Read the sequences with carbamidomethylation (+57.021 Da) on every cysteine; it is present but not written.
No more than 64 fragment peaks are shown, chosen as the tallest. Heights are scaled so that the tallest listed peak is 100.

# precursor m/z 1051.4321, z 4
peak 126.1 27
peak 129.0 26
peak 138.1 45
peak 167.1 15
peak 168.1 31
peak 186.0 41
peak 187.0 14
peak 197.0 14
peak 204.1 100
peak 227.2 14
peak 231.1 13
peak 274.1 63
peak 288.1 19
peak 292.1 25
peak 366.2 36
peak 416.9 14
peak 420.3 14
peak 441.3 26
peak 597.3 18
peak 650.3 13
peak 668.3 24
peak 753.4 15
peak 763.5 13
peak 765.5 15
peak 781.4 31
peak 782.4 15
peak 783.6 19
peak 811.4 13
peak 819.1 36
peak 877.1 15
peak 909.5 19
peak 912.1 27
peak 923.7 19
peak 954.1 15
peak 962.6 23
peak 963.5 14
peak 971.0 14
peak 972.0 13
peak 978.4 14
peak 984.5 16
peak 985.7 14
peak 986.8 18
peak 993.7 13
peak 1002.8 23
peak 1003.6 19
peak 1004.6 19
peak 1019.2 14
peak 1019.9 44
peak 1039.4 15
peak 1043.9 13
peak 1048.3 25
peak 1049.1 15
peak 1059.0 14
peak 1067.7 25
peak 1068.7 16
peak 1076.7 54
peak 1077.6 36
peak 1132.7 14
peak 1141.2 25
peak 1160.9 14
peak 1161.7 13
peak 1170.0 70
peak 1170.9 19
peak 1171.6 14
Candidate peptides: no reliable match

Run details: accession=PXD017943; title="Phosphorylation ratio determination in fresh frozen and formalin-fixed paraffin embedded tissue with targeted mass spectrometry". Sampled organism(s): Homo sapiens. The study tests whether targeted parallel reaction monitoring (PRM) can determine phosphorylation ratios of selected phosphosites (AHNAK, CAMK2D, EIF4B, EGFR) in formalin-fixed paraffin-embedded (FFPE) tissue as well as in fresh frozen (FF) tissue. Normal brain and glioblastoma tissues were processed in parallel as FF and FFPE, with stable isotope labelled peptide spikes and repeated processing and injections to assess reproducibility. Sample conditions: material: fresh frozen brain tissue; clinical group: normal brain. Instrument | Orbitrap Fusion Lumos. Low-resolution MS/MS; allow 0.5 m/z on fragment masses.